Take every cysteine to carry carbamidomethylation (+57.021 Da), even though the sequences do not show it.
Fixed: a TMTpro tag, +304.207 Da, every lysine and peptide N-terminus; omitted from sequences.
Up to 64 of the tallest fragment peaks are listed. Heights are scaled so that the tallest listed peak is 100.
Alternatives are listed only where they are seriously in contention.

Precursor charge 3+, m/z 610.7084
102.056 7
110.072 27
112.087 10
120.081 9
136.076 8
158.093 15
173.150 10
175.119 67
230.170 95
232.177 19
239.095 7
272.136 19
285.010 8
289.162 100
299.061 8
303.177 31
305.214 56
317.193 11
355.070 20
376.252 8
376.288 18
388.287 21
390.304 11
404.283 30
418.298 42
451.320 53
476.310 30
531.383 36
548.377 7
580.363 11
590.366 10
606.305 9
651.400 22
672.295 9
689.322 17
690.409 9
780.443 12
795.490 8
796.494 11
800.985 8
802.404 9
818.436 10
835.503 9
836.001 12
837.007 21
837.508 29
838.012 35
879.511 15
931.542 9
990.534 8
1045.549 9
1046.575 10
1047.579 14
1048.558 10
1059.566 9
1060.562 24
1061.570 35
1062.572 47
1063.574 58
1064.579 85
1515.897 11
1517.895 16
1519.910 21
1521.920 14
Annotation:
451.32	y1
580.36	y2
651.40	y3
780.44	y4
879.51	y5
404.28	b1
476.31	b3++
590.37	b5++
690.41	b7++
376.29	a1
102.06	imm E
305.21	intact tag
Sequence: VKDVEAEK (prob. 0.99)
PTMs: only the fixed ones
Calculated mass: 1829.1080 Da
Precursor mass error: -2.5 ppm
Matched intensity: 19%
Backbone bonds with an ion: 6 of 7
Stretches of unproven order: K2-D3

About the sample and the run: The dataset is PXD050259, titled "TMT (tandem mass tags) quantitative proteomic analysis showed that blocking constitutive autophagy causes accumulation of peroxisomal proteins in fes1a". Sample organism: Arabidopsis thaliana. Sample details: material: seedlings; medium: MS solid medium. Protease: trypsin. Setup: Q Exactive HF, HCD.